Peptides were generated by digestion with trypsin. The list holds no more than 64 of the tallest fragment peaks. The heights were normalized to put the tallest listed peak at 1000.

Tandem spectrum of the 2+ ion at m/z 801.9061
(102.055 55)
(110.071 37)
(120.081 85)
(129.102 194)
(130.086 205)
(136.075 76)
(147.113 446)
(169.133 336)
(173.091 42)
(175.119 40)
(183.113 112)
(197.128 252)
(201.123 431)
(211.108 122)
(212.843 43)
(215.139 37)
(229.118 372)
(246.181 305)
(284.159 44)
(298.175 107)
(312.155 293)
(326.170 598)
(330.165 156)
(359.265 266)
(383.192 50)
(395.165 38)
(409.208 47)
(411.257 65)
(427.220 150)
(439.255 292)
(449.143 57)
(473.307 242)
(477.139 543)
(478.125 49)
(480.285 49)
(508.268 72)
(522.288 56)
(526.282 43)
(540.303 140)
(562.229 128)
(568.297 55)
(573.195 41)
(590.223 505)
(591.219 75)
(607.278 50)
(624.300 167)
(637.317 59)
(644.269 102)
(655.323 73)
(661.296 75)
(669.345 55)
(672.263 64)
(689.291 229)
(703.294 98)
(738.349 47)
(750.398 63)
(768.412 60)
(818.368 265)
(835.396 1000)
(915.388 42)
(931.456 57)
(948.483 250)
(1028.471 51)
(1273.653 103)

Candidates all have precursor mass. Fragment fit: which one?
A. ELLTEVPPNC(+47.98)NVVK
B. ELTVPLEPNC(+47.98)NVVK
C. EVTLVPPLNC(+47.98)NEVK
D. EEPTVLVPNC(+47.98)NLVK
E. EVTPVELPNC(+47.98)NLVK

Pick E, EVTPVELPNC(+47.98)NLVK.

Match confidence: very likely
Labelled peaks: a(1) at 102.055, y(1)-H2O at 129.102, y(1)-NH3 at 130.086, y(1) at 147.113, int PV-CO at 169.133, int PV at 197.128, a(2) at 201.123, b(2)-H2O at 211.108, b(2) at 229.118, y(2) at 246.181, int VTP at 298.175, b(3)-H2O at 312.155, int PVE at 326.170, b(3) at 330.165, y(3) at 359.265, b(4)-H2O at 409.208, b(4) at 427.220, int PVEL at 439.255, y(4) at 473.307, int PNC(+47.98)N at 477.139, b(5) at 526.282, int PNC(+47.98)NL at 590.223, y(5)-NH3 at 607.278, y(5) at 624.300, b(6) at 655.323, int PNC(+47.98)NLV at 689.291, y(6) at 738.349, b(7)-H2O at 750.398, b(7) at 768.412, y(7)-NH3 at 818.368, y(7) at 835.396, y(8)-NH3 at 931.456, y(8) at 948.483, y(11) at 1273.653